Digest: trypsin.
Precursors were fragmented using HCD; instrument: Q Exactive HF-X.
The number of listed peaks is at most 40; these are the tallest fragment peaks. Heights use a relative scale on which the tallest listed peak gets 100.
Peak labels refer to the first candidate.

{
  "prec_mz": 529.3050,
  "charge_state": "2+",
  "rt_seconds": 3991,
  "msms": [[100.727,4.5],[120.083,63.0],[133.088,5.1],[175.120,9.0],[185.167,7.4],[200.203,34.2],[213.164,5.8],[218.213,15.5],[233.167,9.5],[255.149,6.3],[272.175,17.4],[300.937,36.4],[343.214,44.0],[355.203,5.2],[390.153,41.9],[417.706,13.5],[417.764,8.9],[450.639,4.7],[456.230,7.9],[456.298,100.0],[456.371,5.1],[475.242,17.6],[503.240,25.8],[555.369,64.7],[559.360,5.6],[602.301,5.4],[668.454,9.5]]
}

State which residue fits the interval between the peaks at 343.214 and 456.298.
The gap comes to 113.084. The residue that fits is leucine or isoleucine (L/I), residue mass 113.084.

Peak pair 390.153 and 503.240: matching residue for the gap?
The step is 113.087; leucine or isoleucine (L/I) has residue mass 113.084 and matches it.

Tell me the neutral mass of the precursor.
That works out to 1056.595 Da: (m/z − 1.00728) × 2.

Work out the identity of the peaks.
456.298 [y4+] | 555.369 [y5+] | 120.083 [Imm-F] | 343.214 [y3+] | 390.153 [b3+] | 503.240 [b4+] | 475.242 [a4+] | 272.175 [y2+] | 668.454 [y6+] | 175.120 [y1+] | 185.167 [internal-LV-CO] | 255.149 [y2-NH3+] | 213.164 [internal-LV]

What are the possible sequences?
[Gln->pyro-Glu]-QMFLVLAPR
Conf.: 99%

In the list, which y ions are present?
y1, y2, y3, y4, y5 and y6.